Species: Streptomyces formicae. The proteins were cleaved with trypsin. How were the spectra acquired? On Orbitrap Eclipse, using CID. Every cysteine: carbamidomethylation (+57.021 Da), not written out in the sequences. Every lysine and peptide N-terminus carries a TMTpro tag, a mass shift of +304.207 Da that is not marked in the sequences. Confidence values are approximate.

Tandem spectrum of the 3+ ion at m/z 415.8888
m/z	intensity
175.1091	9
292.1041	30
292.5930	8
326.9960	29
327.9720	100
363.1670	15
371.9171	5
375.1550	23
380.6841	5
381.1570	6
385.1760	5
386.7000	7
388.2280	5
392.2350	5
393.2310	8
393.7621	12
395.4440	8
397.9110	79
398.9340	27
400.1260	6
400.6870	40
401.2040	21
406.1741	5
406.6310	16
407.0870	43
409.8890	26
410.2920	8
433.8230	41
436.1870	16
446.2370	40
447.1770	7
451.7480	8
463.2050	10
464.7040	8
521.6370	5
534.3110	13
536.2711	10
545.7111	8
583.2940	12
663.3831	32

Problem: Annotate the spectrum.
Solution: b1 392.2350, prec-H2O(3+) 409.8890, y4 446.2370, b3 534.3110, b8(2+) 536.2711, y5 583.2940, b4 663.3831

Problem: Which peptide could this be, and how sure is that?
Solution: SAAEHAAER (prob. 0.99)